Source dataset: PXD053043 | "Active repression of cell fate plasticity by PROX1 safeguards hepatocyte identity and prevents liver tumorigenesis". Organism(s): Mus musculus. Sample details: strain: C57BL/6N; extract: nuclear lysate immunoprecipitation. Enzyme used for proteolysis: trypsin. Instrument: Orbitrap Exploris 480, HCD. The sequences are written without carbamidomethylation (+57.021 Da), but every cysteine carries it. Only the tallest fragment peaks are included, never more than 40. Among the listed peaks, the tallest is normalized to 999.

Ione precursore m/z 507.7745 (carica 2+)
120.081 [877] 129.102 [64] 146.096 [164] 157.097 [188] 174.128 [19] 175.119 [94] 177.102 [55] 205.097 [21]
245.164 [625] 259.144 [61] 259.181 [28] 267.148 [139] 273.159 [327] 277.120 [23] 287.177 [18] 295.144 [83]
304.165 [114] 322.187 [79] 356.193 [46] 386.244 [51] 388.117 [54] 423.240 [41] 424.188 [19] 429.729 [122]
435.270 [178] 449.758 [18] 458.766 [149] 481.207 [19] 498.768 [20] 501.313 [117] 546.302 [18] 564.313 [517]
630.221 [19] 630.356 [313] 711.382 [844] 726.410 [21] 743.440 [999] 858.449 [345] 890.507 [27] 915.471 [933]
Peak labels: 120.08: Imm-F | 129.10: a2+ | 157.10: b2+ | 175.12: y1+ | 177.10: internal GF-CO | 205.10: internal GF | 267.15: internal FF-CO | 277.12: internal FE | 295.14: internal FF | 304.17: b3+ | 322.19: y2+ | 356.19: y5++ | 424.19: internal FFE | 429.73: y6++ | 435.27: y3+ | 481.21: internal GFFE | 498.77: precursor-H2O++ | 546.30: y4-H2O+ | 564.31: y4+ | 711.38: y5+ | 858.45: y6+ | 915.47: y7+
Top candidate: VGFFELFR [99%]
Molecular formula: C51H71N11O11
Calculated mass: 1013.5335 Da
Precursor mass error: +1.0 ppm
Explained intensity: 61%
Bonds covered: 7 of 7
Protein's organism: Mus musculus
Measured neutral mass: 1013.534 Da
Order not shown by the fragments: none